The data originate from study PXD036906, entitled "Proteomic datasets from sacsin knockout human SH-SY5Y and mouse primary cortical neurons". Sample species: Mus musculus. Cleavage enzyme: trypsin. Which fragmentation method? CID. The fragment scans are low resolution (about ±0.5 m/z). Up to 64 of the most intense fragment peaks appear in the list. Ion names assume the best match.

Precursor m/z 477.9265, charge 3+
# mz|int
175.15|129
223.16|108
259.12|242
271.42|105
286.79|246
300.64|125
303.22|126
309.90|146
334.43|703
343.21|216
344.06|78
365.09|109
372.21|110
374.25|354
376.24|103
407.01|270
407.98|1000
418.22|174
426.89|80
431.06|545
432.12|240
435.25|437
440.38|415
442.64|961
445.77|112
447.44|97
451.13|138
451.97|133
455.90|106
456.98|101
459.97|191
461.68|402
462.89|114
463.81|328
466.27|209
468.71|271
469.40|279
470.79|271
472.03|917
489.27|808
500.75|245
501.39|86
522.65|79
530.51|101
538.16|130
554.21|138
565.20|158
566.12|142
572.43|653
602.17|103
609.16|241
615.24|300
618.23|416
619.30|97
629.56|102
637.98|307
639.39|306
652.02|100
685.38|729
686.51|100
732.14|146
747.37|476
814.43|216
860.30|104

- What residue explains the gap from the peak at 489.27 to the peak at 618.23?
  A gap of 128.96 fits glutamate (E), residue mass 129.04.

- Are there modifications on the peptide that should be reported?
  Yes, namely a TMT 6/10/11-plex tag on the N-terminus.

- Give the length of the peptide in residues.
  It has 10 residues.

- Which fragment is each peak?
  m/z 175.15: y1 +R
m/z 303.22: y2 +Q
m/z 489.27: y4 +GE
m/z 618.23: y5 +E
m/z 309.90: y5++
m/z 747.37: y6 +E
m/z 374.25: y6++
m/z 431.06: y7++ +I
m/z 572.43: b3 +(tmt)-QIT
m/z 685.38: b4 +I
m/z 814.43: b5 +E
m/z 407.98: b5++
m/z 500.75: b7++ +EG
m/z 629.56: b9++ +EQ
m/z 472.03: precursor-H2O+++
m/z 619.30: y5 isotope
m/z 686.51: b4 isotope

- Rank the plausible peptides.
  (tmt)-QITIEEGEQR, near certain, 99%

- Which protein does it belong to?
  Ras-related protein Rab-6B (Rab6b, P61294), residues 135 to 144.

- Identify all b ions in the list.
  b3, b4, b5, b7 and b9.